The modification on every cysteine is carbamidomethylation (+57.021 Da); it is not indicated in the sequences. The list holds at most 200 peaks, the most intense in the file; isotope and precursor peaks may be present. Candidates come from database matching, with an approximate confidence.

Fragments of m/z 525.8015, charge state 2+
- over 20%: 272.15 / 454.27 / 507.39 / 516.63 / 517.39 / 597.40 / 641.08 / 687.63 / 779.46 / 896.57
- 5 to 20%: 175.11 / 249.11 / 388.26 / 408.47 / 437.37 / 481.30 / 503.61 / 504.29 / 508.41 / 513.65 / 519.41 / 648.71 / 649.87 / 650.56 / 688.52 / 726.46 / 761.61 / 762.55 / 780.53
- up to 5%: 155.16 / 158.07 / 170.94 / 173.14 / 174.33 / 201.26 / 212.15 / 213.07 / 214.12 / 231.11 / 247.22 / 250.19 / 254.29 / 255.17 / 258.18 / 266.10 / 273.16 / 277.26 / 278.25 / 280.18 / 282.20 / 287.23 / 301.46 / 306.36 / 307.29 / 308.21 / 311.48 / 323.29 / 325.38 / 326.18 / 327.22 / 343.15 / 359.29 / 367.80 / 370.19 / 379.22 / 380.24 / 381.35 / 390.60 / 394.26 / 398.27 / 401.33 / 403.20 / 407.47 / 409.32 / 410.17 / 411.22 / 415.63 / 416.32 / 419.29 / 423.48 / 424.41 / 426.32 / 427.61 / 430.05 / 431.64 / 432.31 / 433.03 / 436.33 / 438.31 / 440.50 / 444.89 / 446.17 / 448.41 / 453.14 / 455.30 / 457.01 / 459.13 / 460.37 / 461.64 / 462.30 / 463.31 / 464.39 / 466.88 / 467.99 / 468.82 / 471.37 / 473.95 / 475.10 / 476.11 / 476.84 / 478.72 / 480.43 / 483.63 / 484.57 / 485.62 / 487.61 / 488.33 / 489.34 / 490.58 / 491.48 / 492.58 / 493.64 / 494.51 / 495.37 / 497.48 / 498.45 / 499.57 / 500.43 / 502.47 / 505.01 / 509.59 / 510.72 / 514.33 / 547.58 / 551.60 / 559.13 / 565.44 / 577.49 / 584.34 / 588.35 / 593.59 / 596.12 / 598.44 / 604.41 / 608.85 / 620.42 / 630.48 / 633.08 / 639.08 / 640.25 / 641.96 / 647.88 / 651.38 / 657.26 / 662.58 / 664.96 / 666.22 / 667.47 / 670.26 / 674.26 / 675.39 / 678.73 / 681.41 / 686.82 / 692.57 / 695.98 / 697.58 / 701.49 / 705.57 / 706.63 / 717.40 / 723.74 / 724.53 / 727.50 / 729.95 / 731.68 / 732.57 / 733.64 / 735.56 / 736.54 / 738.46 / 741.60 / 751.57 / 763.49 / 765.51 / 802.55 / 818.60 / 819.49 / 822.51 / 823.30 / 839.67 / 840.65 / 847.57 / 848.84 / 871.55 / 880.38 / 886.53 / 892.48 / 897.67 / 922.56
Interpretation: [+26.0157]-KGLEPVEPR [70%]
Ions assigned: 155.16 = b1+ | 175.11 = y1+ | 255.17 = y2-NH3+ | 272.15 = y2+ | 325.38 = b3+ | 401.33 = y3+ | 436.33 = b4-H2O+ | 454.27 = b4+ | 455.30 = b4+ iso1 | 516.63 = precursor-H2O++ | 597.40 = y5+ | 598.44 = y5+ iso1 | 726.46 = y6+ | 727.50 = y6+ iso1 | 762.55 = b7-NH3+ | 763.49 = b7-NH3+ iso1 | 779.46 = b7+ | 780.53 = b7+ iso1 | 896.57 = y8+ | 897.67 = y8+ iso1

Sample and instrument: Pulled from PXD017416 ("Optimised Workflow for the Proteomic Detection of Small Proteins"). The sample originates from Bacillus subtilis subsp. subtilis str. 168. Recorded for this sample: strain: 168 trp+; material: cells; extract: trypsin digest; method: LTQ Orbitrap Elite, CID. Proteolysis was carried out with trypsin. Precursor fragmentation: CID. MS2 resolution: low (0.5 m/z tolerance).